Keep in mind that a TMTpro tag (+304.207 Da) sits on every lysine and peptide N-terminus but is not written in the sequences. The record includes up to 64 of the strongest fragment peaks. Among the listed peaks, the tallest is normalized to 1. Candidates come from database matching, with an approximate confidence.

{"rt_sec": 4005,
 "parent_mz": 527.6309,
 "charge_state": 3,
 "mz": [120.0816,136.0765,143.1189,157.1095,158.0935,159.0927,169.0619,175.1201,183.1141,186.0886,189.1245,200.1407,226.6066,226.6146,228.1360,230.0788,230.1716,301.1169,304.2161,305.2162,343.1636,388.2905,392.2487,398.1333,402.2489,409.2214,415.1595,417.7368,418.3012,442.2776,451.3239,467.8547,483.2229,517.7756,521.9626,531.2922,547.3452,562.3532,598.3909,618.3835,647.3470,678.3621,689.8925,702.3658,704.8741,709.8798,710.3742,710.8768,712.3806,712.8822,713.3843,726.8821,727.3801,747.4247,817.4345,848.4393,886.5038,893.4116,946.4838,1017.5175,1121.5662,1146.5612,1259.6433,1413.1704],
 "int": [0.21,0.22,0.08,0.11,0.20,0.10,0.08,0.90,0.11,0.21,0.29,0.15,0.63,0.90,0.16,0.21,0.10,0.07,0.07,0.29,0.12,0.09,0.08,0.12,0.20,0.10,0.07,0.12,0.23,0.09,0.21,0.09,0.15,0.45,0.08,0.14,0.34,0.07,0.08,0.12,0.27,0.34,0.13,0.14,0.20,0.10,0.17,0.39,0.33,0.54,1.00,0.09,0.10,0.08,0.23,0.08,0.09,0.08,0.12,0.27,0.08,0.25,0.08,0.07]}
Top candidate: LEAERFENLR - 99%
Calculated mass: 1579.8643 Da; Precursor error: +4.2 ppm; Intensity explained: 39%; Protein match: Serine--tRNA ligase, cytoplasmic (Sars1, P26638); Position in protein: 124-133; Organism: Mus musculus; Measured neutral mass: 1579.871 Da; Order taken from the database: none
Fragment ions: {"120.0816": "immonium F", "157.1095": "y1-H2O", "158.0935": "y1-NH3", "175.1201": "y1", "305.2162": "whole tag", "402.2489": "y3", "409.2214": "y6-NH3^2", "417.7368": "y6^2", "418.3012": "b1", "517.7756": "y8^2", "521.9626": "p-NH3^3", "531.2922": "y4", "547.3452": "b2", "618.3835": "b3", "647.3470": "b8^2", "678.3621": "y5", "747.4247": "b4", "817.4345": "y6-NH3", "886.5038": "b5-NH3", "946.4838": "y7-NH3", "1017.5175": "y8-NH3", "1146.5612": "y9-NH3"}

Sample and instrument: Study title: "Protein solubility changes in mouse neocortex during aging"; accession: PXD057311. The sample was taken from Mus musculus. Sample conditions: run type: fraction series; material: neocortex; fraction: basic pH fraction 54. Digestion of the proteins employed trypsin. The spectra come from Orbitrap Exploris 480, and fragmentation was by HCD.